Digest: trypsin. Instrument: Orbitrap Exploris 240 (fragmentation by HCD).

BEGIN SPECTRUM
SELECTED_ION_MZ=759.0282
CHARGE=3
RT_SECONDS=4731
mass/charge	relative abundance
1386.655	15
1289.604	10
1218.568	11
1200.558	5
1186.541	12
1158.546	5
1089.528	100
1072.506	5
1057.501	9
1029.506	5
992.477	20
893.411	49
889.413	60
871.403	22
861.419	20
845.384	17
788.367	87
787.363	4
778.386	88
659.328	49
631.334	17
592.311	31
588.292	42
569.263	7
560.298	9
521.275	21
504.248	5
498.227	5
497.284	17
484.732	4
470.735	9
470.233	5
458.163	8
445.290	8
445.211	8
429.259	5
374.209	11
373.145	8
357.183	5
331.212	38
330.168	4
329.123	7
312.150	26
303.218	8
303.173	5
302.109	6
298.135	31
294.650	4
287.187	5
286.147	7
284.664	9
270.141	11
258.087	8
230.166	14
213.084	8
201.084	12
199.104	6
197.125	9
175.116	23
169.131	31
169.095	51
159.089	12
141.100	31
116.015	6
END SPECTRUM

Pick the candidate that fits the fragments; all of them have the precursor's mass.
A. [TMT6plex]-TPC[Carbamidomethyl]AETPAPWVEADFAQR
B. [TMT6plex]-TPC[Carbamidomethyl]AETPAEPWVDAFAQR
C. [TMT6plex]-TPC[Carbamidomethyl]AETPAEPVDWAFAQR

Answer: C, [TMT6plex]-TPC[Carbamidomethyl]AETPAEPVDWAFAQR.

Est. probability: 0.99
Fragment annotation: 175.116 y1, 303.173 y2, 374.209 y3, 521.275 y4, 592.311 y5, 778.386 y6, 893.411 y7, 992.477 y8, 1089.528 y9, 1218.568 y10, 1289.604 y11, 1386.655 y12, 331.212 b1, 588.292 b3, 659.328 b4, 788.367 b5, 889.413 b6, 1057.501 b8, 1186.541 b9, 286.147 y2-NH3, 357.183 y3-NH3, 504.248 y4-NH3, 1072.506 y9-NH3, 1200.558 y10-H2O, 871.403 b6-H2O, 303.218 a1, 560.298 a3, 631.334 a4, 861.419 a6, 1029.506 a8, 1158.546 a9, 141.100 internal-PA-CO, 169.095 internal-PA, 169.131 internal-PV-CO, 197.125 internal-PV, 199.104 internal-TP, 201.084 internal-AE, 258.087 internal-PC[Carbamidomethyl], 270.141 internal-TPA, 298.135 internal-PAE, 302.109 internal-DW, 312.150 internal-PVD, 329.123 internal-PC[Carbamidomethyl]A, 373.145 internal-DWA, 458.163 internal-PC[Carbamidomethyl]AE, 498.227 internal-PVDW, 569.263 internal-PVDWA, 159.089 Imm-W, 230.166 cleaved tag